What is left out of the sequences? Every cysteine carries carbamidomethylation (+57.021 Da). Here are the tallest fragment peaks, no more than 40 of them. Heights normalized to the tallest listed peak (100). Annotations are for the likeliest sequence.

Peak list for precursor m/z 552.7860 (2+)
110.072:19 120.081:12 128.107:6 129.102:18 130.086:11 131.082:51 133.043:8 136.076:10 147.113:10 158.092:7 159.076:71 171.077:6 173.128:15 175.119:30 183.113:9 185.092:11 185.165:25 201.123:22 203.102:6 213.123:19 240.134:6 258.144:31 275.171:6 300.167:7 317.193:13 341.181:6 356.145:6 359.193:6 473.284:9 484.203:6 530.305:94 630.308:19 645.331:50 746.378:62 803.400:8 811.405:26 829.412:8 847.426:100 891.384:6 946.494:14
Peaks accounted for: 175.119 y1 +R; 317.193 y3 +AA; 473.284 y5 +GV; 530.305 y6 +G; 645.331 y7 +D; 746.378 y8 +T; 847.426 y9 +T; 946.494 y10 +V; 159.076 b2 +SA; 258.144 b3 +V; 359.193 b4 +T; 158.092 y1-NH3; 300.167 y3-NH3; 829.412 y9-H2O; 240.134 b3-H2O; 341.181 b4-H2O; 131.082 a2; 173.128 internal-VT-CO; 183.113 internal-VT-H2O; 185.092 internal-TT-H2O; 201.123 internal-VT; 203.102 internal-TT
Best candidate: SAVTTDGGVAAR
Match probability: 0.99
Alternatives: none close
Mods: none
Elemental formula: C44H77N15O18
Calculated monoisotopic mass: 1103.5571 Da
Mass error: +0.3 ppm
Intensity explained: 74%
Bonds covered: 8 of 11
Precursor neutral mass: 1103.557 Da

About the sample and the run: Organisms in this study: Spodoptera frugiperda and Trichoplusia ni. Recorded for this sample: strain: Sf21; material: cells; extract: tryptic peptides, high pH reversed-phase prefractionated; method: MaxQuant Andromeda peak list, HCD FTMS. The proteins underwent trypsin digestion. Peaks come from MaxQuant's processed lists, in which most multiply charged fragments are given as 1+.